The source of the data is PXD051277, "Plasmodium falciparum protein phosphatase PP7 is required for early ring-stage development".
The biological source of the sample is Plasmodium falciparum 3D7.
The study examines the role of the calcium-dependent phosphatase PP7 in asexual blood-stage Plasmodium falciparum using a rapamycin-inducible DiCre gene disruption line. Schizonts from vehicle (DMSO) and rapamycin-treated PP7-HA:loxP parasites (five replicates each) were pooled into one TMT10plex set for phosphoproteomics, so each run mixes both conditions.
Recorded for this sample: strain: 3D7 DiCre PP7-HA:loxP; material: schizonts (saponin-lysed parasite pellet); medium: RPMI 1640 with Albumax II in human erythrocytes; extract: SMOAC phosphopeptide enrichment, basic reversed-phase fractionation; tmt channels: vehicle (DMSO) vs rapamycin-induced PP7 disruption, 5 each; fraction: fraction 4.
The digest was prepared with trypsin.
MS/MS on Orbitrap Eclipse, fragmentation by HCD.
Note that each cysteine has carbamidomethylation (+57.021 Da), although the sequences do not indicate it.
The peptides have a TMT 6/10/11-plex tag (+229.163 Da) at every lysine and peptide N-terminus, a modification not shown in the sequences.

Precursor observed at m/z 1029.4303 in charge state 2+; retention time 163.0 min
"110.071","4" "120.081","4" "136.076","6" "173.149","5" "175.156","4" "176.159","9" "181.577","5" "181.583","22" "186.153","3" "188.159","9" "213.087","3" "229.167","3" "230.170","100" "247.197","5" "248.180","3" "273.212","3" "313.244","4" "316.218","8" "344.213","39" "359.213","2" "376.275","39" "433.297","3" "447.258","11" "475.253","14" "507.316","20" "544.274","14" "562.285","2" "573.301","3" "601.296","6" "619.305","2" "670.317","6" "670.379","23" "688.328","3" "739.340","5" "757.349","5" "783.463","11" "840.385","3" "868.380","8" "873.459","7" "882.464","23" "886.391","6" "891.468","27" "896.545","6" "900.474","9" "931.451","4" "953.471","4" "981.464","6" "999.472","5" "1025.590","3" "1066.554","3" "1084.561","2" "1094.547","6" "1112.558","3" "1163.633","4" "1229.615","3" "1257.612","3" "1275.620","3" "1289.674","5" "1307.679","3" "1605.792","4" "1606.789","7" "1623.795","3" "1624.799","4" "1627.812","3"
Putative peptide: NMS(+79.97)GS(+79.97)S(+79.97)ELLYMK (tentative, 40%)
Neutral mass: 2056.846 Da
Peak labels: 136.076 immonium Y | 230.170 tag ion | 316.218 a1 | 344.213 b1 | 376.275 y1 | 447.258 a2 | 475.253 b2 | 507.316 y2 | 544.274 b3-H3PO4 | 601.296 b4-H3PO4 | 670.379 y3 | 783.463 y4 | 896.545 y5 | 1025.590 y6